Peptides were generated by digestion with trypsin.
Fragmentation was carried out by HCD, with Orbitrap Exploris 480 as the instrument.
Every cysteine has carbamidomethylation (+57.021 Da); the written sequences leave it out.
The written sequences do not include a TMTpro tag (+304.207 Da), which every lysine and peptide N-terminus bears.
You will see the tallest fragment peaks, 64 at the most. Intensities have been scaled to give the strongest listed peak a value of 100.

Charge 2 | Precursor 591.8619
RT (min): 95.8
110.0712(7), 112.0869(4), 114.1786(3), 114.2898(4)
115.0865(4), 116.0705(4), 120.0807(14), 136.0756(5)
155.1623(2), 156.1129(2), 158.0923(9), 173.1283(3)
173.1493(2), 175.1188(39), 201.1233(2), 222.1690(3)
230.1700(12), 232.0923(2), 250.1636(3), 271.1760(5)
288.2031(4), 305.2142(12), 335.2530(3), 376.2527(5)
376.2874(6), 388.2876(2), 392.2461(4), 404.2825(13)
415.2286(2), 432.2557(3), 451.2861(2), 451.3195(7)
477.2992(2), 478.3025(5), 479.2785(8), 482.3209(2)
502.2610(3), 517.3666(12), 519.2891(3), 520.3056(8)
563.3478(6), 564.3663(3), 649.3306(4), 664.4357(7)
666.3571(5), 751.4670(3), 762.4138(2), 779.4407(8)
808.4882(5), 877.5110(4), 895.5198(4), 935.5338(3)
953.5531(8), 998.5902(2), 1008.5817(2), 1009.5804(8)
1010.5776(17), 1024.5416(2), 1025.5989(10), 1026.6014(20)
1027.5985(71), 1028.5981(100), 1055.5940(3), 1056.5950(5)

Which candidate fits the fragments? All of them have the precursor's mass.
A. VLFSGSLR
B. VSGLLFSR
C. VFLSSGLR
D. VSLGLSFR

A, peptide VLFSGSLR. b and y ions with a match: 12 for A, 3 for B, 9 for C and 3 for D.

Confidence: 99%
Peaks accounted for: 175.1188 y1, 120.0807 F immonium, 404.2825 b1, 517.3666 b2, 305.2142 cleaved tag, 158.0923 y1-17, 779.4407 y7, 664.4357 b3, 376.2874 a1, 666.3571 y6, 271.1760 y2-17, 808.4882 b5, 112.0869 R-17 immonium, 895.5198 b6, 288.2031 y2, 649.3306 y6-17, 877.5110 b6-18, 519.2891 y5, 432.2557 y4, 502.2610 y5-17, 751.4670 b4, 415.2286 y4-17, 232.0923 internal SGS, 762.4138 y7-17